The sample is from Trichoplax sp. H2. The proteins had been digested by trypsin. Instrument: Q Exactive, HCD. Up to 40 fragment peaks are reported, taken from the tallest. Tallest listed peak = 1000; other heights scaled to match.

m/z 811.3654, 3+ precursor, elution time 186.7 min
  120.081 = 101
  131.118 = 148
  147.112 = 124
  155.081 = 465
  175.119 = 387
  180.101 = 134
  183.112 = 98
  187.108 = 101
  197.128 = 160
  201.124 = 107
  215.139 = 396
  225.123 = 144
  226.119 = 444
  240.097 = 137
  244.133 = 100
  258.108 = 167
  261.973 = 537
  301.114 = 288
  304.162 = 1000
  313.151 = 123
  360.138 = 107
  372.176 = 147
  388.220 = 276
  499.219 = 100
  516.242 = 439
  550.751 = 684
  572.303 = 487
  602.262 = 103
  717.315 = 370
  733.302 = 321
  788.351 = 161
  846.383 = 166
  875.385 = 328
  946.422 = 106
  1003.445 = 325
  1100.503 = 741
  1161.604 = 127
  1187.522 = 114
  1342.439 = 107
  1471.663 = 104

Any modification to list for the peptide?
Yes, as follows: carbamidomethylation on C2.

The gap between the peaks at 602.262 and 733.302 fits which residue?
A gap of 131.040 fits methionine (M), residue mass 131.040.

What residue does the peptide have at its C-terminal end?
R (arginine).

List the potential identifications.
LC(+57.02)AQEMIQGDVSPGASASNPDER, probability 0.99

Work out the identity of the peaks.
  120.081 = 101 unassigned
  131.118 = 148 unassigned
  147.112 = 124 unassigned
  155.081 = 465 int PG
  175.119 = 387 y1
  180.101 = 134 unassigned
  183.112 = 98 unassigned
  187.108 = 101 int VS
  197.128 = 160 unassigned
  201.124 = 107 unassigned
  215.139 = 396 unassigned
  225.123 = 144 unassigned
  226.119 = 444 int PGA
  240.097 = 137 int QE-18
  244.133 = 100 unassigned
  258.108 = 167 int QE
  261.973 = 537 unassigned
  301.114 = 288 int QGD
  304.162 = 1000 y2
  313.151 = 123 int SPGA
  360.138 = 107 unassigned
  372.176 = 147 unassigned
  388.220 = 276 unassigned
  499.219 = 100 y4-17
  516.242 = 439 y4
  550.751 = 684 y11^2+
  572.303 = 487 unassigned
  602.262 = 103 b5
  717.315 = 370 y6
  733.302 = 321 b6
  788.351 = 161 y7
  846.383 = 166 b7
  875.385 = 328 y8
  946.422 = 106 y9
  1003.445 = 325 y10
  1100.503 = 741 y11
  1161.604 = 127 unassigned
  1187.522 = 114 y12
  1342.439 = 107 unassigned
  1471.663 = 104 unassigned

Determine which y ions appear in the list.
y1, y2, y4, y6, y7, y8, y9, y10, y11 and y12.

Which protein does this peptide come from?
3-hydroxyacyl-CoA dehydrogenase type-2 (TRIADDRAFT_22420, B3RSU4, Trichoplax adhaerens), residues 125 to 147.